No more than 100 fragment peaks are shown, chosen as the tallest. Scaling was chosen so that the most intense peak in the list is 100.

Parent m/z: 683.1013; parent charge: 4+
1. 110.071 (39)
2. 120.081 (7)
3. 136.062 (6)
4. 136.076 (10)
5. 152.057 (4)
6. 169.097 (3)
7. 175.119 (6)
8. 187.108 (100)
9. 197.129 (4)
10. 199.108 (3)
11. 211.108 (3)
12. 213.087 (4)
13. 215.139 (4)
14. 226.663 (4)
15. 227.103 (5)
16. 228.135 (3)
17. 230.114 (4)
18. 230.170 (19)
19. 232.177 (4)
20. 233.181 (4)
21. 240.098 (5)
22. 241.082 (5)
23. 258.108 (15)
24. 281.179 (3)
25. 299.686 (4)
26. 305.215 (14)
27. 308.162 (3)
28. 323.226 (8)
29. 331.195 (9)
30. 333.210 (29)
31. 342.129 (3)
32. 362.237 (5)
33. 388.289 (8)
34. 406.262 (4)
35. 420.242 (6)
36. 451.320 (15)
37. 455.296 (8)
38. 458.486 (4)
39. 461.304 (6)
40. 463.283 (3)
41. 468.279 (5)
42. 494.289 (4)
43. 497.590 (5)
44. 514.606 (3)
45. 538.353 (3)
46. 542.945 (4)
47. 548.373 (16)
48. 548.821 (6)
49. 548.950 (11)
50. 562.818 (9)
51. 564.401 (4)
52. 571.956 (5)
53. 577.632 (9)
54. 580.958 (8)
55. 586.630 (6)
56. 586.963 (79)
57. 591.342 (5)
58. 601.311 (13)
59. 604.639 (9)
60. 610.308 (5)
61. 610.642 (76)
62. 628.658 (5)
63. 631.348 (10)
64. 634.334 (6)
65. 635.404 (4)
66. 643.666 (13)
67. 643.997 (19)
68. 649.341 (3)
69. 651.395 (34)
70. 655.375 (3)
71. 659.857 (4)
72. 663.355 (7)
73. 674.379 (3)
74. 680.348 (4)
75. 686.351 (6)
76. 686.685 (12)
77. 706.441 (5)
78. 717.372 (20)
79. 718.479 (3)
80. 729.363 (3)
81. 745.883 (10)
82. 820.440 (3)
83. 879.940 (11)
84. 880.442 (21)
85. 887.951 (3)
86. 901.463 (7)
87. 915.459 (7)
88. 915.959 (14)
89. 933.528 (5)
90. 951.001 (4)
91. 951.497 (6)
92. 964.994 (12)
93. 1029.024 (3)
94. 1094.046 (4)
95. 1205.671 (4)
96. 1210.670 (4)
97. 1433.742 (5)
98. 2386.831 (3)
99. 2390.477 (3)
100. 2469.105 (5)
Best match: (tmtpro)-GRPAPGFHHGDGPGNAVQEIMIPA
Reliability: 0.99
Modified residues: a TMTpro tag on the N-terminus
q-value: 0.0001
Source protein: Far upstream element-binding protein 1 (FUBP1, Q96AE4)
Protein positions: 171-194
Protein's organism: Homo sapiens
Precursor neutral mass: 2728.376 Da
Order not fixed by the main ion series: R2-F7, P13-G14, I20-I22, P23-A24
Fragment ions: {"110.07": "imm H", "120.08": "imm F", "169.10": "y2-H2O", "187.11": "y2", "228.14": "int VQ", "230.11": "int QE-CO", "240.10": "int QE-H2O", "258.11": "int QE", "299.69": "b3-NH3²⁺", "305.22": "intact tag", "362.24": "b1", "494.29": "b7²⁺", "497.59": "b12³⁺", "548.95": "b14³⁺", "562.82": "b8²⁺", "586.96": "b15³⁺", "610.64": "b16³⁺", "631.35": "b9²⁺", "643.67": "b17³⁺", "644.00": "b17³⁺ M+1", "659.86": "b10²⁺", "686.35": "b18³⁺", "686.69": "b18³⁺ M+1", "717.37": "b11²⁺", "729.36": "b19³⁺", "745.88": "b12²⁺", "879.94": "b15²⁺", "880.44": "b15²⁺ M+1", "915.46": "b16²⁺", "915.96": "b16²⁺ M+1", "964.99": "b17²⁺", "1029.02": "b18²⁺", "1433.74": "b11"}

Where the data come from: Biological source: Homo sapiens. Conditions of this sample: strain: LNCaP; material: nuclear lysate. The proteins underwent trypsin digestion. Acquired on Orbitrap Exploris 480 with HCD.